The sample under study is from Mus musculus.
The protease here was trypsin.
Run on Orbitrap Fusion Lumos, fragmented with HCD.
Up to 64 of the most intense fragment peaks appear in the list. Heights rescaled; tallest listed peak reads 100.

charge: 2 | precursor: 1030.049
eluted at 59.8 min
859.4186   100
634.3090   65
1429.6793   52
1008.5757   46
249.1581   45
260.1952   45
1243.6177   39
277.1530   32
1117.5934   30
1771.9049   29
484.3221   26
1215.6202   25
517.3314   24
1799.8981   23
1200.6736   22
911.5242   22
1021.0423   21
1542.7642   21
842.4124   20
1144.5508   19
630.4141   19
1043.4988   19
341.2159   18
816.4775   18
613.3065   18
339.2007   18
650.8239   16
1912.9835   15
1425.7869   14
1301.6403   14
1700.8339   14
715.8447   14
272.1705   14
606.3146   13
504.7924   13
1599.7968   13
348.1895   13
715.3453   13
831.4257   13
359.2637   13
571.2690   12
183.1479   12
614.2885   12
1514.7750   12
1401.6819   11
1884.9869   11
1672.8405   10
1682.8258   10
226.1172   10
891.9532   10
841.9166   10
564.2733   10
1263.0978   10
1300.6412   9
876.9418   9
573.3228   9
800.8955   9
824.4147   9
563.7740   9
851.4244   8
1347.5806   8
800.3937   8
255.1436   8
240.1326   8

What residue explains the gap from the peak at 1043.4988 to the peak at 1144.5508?
Gap: 101.0520 | Match: threonine (T) | Residue mass: 101.0477

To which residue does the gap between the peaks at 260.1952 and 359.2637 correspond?
Here the gap is 99.0685, a match for valine (V) with its residue mass of 99.0684.

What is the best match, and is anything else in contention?
* RFC(cam)GLPQPSTVGELGTVLK (confidence 99%)

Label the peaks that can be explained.
260.1952: y2 +LK, 359.2637: y3 +V, 517.3314: y5 +GT, 630.4141: y6 +L, 816.4775: y8 +GE, 1200.6736: y12, 1425.7869: y14 +PQ, 634.3090: b5, 859.4186: b7 +PQ, 1043.4988: b9 +PS, 1144.5508: b10 +T, 1243.6177: b11 +V, 1300.6412: b12 +G, 650.8239: b12++, 1429.6793: b13 +E, 715.3453: b13++, 1542.7642: b14 +L, 1599.7968: b15 +G, 800.3937: b15++, 1700.8339: b16 +T, 1799.8981: b17 +V, 1912.9835: b18 +L, 1884.9869: y18-H2O, 563.7740: b10-H2O++, 613.3065: b11-H2O++, 1682.8258: b16-H2O, 841.9166: b16-H2O++, 842.4124: b16-NH3++, 606.3146: a5, 831.4257: a7, 1215.6202: a11, 1401.6819: a13, 1514.7750: a14, 1672.8405: a16, 1771.9049: a17, 1021.0423: p-H2O++, 226.1172: int(PQ), 339.2007: int(LPQ), 571.2690: int(PSTVGE), 564.2733: b10-H2O++ M+1, 715.8447: b13++ M+1, 800.8955: b15++ M+1, 1301.6403: b12 M+1